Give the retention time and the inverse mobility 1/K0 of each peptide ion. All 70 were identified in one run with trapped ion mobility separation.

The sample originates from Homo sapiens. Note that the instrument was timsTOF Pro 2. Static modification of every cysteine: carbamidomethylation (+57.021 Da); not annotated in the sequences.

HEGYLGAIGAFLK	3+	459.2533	79.2	0.817
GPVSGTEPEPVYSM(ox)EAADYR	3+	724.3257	57.5	0.994
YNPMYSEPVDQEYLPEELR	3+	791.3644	81.3	0.982
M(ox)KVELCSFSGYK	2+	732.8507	51.3	1.027
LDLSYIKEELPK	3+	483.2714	74.3	0.860
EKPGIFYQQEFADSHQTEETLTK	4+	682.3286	61.0	0.970
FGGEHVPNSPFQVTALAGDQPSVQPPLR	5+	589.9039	81.5	0.931
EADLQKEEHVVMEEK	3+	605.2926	47.5	0.925
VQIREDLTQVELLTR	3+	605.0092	73.5	0.852
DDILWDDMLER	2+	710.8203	89.2	0.983
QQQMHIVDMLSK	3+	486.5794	59.0	0.839
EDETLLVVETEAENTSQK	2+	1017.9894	72.0	1.213
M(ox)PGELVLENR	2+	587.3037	50.1	0.925
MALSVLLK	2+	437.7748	71.6	0.802
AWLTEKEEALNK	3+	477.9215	49.7	0.824
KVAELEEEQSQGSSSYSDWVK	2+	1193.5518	58.5	1.306
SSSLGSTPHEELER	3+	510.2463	36.5	0.851
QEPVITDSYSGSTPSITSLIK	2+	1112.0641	83.3	1.240
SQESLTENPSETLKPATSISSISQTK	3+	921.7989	64.1	1.055
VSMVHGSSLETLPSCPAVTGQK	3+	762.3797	60.9	0.965
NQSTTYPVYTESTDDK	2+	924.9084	45.7	1.122
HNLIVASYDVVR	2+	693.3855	59.2	1.025
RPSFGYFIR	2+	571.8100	57.8	0.933
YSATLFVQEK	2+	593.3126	57.8	0.948
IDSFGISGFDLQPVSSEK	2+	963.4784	85.6	1.180
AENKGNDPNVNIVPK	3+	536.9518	39.3	0.891
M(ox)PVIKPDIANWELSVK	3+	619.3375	75.1	0.915
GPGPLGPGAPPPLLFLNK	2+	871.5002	91.7	1.112
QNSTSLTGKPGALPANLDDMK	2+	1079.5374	60.6	1.279
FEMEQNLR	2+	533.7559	48.6	0.902
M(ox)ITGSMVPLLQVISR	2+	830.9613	94.3	1.095
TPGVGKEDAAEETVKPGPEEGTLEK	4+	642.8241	45.5	0.946
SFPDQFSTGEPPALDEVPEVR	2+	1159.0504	83.2	1.246
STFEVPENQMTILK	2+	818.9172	74.2	1.082
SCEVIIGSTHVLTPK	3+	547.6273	58.2	0.904
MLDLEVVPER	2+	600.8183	70.9	0.909
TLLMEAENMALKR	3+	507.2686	70.1	0.845
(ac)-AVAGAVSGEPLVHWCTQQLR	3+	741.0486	83.0	0.997
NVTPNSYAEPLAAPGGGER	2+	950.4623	57.5	1.125
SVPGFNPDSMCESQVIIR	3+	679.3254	76.5	0.939
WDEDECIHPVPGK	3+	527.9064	48.9	0.881
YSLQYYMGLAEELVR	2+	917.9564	102.9	1.155
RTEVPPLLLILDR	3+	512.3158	91.0	0.851
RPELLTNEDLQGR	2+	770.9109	48.3	1.075
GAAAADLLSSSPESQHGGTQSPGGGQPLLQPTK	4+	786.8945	64.2	1.052
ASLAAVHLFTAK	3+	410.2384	61.1	0.793
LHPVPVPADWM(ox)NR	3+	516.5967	58.2	0.785
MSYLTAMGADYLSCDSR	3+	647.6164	78.5	0.958
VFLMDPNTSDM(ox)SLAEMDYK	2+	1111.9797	81.7	1.240
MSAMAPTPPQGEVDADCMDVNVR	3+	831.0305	69.1	1.056
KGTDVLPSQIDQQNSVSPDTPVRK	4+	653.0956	53.6	0.926
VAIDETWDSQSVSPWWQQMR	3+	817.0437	89.8	0.948
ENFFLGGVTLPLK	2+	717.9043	93.6	1.015
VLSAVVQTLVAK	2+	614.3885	72.5	0.963
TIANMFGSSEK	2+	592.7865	55.0	0.929
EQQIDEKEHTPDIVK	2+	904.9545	38.0	1.145
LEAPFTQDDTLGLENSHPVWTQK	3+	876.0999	79.0	1.078
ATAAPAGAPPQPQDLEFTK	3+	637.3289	62.0	0.870
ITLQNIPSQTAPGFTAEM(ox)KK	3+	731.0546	61.8	1.028
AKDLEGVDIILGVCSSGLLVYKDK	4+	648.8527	88.5	0.931
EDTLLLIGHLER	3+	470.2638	73.1	0.834
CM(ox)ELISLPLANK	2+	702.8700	74.7	1.011
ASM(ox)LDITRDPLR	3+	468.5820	55.6	0.808
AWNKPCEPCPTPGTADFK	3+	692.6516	53.0	0.928
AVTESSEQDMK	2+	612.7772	31.2	0.949
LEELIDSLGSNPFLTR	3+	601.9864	92.7	0.912
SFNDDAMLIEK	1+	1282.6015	61.9	1.422
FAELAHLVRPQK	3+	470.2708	50.5	0.821
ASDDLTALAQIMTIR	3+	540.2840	96.4	0.865
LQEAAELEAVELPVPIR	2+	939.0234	89.4	1.159